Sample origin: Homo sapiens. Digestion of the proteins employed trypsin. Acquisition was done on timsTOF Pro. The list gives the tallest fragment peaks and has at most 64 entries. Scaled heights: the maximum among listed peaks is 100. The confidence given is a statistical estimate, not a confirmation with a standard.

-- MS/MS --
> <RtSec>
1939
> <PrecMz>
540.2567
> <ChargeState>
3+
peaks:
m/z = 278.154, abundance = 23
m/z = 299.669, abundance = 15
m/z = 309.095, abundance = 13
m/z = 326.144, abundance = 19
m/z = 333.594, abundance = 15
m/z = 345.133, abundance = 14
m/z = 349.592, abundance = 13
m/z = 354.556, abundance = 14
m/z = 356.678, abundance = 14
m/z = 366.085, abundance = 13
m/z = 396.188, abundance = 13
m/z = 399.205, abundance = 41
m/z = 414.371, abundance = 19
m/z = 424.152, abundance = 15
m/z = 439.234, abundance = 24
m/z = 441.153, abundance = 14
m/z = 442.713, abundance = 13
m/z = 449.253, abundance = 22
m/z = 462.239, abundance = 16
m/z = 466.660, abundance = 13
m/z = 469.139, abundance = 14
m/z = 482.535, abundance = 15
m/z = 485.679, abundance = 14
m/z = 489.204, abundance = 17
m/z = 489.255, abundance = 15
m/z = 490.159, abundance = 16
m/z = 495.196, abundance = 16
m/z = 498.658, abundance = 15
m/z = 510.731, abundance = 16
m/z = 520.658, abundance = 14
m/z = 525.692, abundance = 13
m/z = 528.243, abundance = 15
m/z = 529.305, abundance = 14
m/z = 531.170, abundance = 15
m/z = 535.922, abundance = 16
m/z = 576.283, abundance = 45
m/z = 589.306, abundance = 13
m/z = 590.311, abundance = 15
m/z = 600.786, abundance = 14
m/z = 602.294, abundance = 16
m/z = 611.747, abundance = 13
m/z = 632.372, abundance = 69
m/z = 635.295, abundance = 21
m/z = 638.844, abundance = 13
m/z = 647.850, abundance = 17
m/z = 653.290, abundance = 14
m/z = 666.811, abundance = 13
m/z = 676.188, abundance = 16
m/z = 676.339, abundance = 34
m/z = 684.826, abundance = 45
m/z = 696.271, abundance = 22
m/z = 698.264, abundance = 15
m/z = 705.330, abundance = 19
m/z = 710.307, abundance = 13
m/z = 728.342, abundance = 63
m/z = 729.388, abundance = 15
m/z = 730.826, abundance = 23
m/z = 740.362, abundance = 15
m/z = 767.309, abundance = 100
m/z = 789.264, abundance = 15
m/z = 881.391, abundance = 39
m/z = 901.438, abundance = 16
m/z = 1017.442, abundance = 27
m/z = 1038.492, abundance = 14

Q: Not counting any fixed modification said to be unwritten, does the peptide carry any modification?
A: Yes, namely propionamide on C11.

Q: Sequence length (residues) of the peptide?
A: Residue count: 13.

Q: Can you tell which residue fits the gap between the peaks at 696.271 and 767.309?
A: Gap 71.038: alanine (A), residue mass 71.037.

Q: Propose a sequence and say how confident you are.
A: YSTHLHLAEDC(+71.04)MK (confidence 0.99)

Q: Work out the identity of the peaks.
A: y2+ = 278.154 | y5+ = 696.271 | y6+ = 767.309 | y11++ = 684.826 | y12++ = 728.342 | b5+ = 602.294 | b8++ = 462.239 | int. STH = 326.144 | int. STHL = 439.234 | int. THLH = 489.255 | int. AEDC(+71.04) = 490.159

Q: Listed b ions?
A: b5 and b8.

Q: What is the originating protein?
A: Syntaxin-binding protein 1 (STXBP1, P61764), residues 344 to 356.